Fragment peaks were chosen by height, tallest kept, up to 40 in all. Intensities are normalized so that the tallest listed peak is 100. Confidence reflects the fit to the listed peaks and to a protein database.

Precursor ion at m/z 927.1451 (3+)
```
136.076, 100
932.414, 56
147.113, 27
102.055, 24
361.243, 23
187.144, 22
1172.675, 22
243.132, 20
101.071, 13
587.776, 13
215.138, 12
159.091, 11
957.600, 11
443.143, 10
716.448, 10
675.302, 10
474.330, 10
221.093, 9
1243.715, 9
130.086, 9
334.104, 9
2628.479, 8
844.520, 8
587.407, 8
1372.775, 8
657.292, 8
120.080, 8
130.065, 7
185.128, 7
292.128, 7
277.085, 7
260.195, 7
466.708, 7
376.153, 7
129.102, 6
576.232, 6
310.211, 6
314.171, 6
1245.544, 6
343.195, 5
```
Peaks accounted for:
imm(Q): 101.071
imm(E): 102.055
y1-H2O: 129.102
y1-NH3: 130.086
imm(Y): 136.076
y1: 147.113
imm(W): 159.091
internal-AL: 185.128
internal-TL-CO: 187.144
internal-TL: 215.138
internal-YG: 221.093
internal-LE: 243.132
y2: 260.195
internal-EM(ox): 277.085
internal-AYG: 292.128
internal-ALE: 314.171
internal-GEM(ox): 334.104
internal-TLQ: 343.195
y3: 361.243
internal-M(ox)EV: 376.153
y4: 474.330
b5: 576.232
y5: 587.407
b6-H2O: 657.292
b6: 675.302
y6: 716.448
y7: 844.520
b8: 932.414
y8: 957.600
y10: 1172.675
y11: 1243.715
Rank 1: LGEM(ox)EVWALEAYGAANTLQELLTIK
Reliability: possible
Other possibilities: LGEM(ox)EVWALEAYGAANTLQELITIK [possible]
Observed mass: 2778.413 Da

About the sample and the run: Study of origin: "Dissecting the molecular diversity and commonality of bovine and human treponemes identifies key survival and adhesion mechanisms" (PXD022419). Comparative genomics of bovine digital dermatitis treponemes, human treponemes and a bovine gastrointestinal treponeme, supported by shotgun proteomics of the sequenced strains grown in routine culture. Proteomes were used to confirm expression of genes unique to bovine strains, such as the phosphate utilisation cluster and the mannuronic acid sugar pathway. Sample conditions: material: cell pellet. The proteins underwent trypsin digestion. The instrument used was Q Exactive.